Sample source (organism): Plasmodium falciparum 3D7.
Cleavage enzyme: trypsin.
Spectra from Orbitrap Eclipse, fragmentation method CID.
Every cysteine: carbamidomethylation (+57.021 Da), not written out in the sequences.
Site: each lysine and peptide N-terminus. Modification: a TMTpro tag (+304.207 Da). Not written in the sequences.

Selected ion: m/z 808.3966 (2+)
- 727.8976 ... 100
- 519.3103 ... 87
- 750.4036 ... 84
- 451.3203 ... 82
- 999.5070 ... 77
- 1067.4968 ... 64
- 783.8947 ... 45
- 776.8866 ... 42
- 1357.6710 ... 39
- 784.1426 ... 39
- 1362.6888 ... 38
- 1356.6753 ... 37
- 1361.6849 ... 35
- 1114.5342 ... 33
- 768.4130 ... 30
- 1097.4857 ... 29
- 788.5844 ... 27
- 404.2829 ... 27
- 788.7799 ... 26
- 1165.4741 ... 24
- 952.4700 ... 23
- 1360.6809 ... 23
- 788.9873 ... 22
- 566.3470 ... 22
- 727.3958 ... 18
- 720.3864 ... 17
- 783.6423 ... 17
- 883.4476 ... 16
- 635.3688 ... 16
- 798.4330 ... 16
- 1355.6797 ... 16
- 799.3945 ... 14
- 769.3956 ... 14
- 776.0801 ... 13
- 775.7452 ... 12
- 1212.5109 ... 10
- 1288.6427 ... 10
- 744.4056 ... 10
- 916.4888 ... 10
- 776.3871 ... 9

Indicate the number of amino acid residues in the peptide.
8 residues long.

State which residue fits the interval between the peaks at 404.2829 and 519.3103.
The distance between the peaks is 115.0274, which fits the residue mass of aspartate (D), 115.0269.

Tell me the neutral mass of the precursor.
Taking the proton mass 1.00728 off the m/z and then multiplying by 2 gives 1614.779 Da.

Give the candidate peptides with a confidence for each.
VDSNYS(+79.97)DK
Estimated probability: 99%

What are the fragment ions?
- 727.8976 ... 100 unknown
- 519.3103 ... 87 b(2)
- 750.4036 ... 84 unknown
- 451.3203 ... 82 y(1)
- 999.5070 ... 77 y(6)-H3PO4
- 1067.4968 ... 64 b(7)-H3PO4
- 783.8947 ... 45 unknown
- 776.8866 ... 42 unknown
- 1357.6710 ... 39 unknown
- 784.1426 ... 39 unknown
- 1362.6888 ... 38 unknown
- 1356.6753 ... 37 unknown
- 1361.6849 ... 35 unknown
- 1114.5342 ... 33 y(7)-H3PO4
- 768.4130 ... 30 unknown
- 1097.4857 ... 29 y(6)
- 788.5844 ... 27 unknown
- 404.2829 ... 27 b(1)
- 788.7799 ... 26 unknown
- 1165.4741 ... 24 b(7)
- 952.4700 ... 23 b(6)-H3PO4
- 1360.6809 ... 23 unknown
- 788.9873 ... 22 unknown
- 566.3470 ... 22 y(2)
- 727.3958 ... 18 unknown
- 720.3864 ... 17 b(4)
- 783.6423 ... 17 unknown
- 883.4476 ... 16 b(5)
- 635.3688 ... 16 y(3)-H3PO4
- 798.4330 ... 16 y(4)-H3PO4
- 1355.6797 ... 16 unknown
- 799.3945 ... 14 prec-H2O^2+
- 769.3956 ... 14 unknown
- 776.0801 ... 13 unknown
- 775.7452 ... 12 unknown
- 1212.5109 ... 10 y(7)
- 1288.6427 ... 10 unknown
- 744.4056 ... 10 unknown
- 916.4888 ... 10 unknown
- 776.3871 ... 9 unknown

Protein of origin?
Uncharacterized protein (PF3D7_0918700, Q8I2W6), residues 520 to 527.